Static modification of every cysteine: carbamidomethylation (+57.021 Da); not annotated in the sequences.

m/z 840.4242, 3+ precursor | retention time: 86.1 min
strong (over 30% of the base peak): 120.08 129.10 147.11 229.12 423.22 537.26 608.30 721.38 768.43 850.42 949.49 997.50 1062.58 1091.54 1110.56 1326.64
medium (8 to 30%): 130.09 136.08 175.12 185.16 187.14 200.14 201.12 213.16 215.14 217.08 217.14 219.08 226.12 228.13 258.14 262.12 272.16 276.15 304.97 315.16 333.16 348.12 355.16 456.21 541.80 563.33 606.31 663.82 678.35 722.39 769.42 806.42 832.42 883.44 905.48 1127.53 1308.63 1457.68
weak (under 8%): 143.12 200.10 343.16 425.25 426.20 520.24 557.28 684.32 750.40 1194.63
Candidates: {"KAPQETLN(+0.98)GGITDMLVELANFEK": 0.98}
Intensity explained: 83%
Backbone bonds with an ion: 17 of 22
Protein match: DNA polymerase beta (Polb, Q8K409)
Annotation: y1 (147.11); y2 (276.15); y3 (423.22); y4 (537.26); y5 (608.30); y6 (721.38); y7 (850.42); y8 (949.49); y9 (1062.58); y11 (1308.63); b2 (200.14); b4 (425.25); b7 (768.43); b8 (883.44); b10 (997.50); b11 (1110.56); b12++ (606.31); b13 (1326.64); b13++ (663.82); b14 (1457.68); y1-H2O (129.10); y1-NH3 (130.09); y2-H2O (258.14); y4-NH3 (520.24); y7-H2O (832.42); b7-H2O (750.40); internal LV-CO (185.16); internal TL-CO (187.14); internal LN(+0.98)-CO (201.12); internal LV (213.16); internal TL (215.14); internal TD (217.08); internal PQ (226.12); internal GGI (228.13); internal LN(+0.98) (229.12); internal NF (262.12); internal GIT (272.16); internal ANF (333.16); internal LN(+0.98)GG (343.16); internal TDM (348.12); internal PQE (355.16); internal APQE (426.20); internal PQET (456.21); internal PQETLN(+0.98) (684.32); Imm-F (120.08)

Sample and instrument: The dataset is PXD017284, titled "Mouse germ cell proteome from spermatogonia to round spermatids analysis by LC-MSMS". Species sampled: Mus musculus. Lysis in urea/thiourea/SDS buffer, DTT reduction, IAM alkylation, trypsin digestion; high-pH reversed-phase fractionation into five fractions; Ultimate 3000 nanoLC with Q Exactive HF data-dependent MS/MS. Recorded for this sample: material: male germ cells; fraction: fraction 3. Proteins were digested with trypsin. Measured on Q Exactive HF (HCD).